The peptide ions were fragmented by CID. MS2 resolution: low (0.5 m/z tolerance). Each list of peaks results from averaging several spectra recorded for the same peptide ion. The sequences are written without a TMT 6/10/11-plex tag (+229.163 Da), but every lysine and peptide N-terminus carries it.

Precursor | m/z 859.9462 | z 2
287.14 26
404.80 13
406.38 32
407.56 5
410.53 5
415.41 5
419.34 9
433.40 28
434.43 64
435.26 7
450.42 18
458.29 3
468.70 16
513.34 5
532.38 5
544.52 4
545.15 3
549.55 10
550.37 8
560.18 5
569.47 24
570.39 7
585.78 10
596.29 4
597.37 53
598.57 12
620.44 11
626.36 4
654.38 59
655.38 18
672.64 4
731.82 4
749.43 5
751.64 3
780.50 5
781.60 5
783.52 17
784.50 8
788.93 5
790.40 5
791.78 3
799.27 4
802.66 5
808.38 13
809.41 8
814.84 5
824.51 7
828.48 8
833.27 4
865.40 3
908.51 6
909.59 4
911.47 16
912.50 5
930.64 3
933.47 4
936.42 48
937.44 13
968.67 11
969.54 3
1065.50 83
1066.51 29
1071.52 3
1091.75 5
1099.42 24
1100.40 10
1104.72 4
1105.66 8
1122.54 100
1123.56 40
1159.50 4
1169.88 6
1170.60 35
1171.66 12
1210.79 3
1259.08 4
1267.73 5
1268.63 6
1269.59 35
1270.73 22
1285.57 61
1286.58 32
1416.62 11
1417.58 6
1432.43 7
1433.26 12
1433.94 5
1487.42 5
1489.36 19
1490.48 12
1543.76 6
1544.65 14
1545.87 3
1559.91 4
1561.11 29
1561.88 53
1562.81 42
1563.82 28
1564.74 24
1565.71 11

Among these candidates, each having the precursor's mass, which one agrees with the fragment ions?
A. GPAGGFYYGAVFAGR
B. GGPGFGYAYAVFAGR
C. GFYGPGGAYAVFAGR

C

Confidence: almost certain, 99%
Peak assignments: b1 (287.14), a2 (406.38), b3 (597.37), b3 13C (598.57), y6 (620.44), a4 (626.36), b4 (654.38), b4 13C (655.38), a6 (780.50), y7 (783.52), y7 13C (784.50), b6-H2O (790.40), b6 (808.38), b6 13C (809.41), b7 (865.40), a8 (908.51), y9 (911.47), y9 13C (912.50), b8 (936.42), b8 13C (937.44), y11 (1065.50), y11 13C (1066.51), a9 (1071.52), b9 (1099.42), b9 13C (1100.40), y12 (1122.54), y12 13C (1123.56), b10 (1170.60), b10 13C (1171.66), y13-NH3 (1268.63), b11 (1269.59), b11 13C (1270.73), y13 (1285.57), y13 13C (1286.58), b12 (1416.62), b12 13C (1417.58), b14 (1544.65)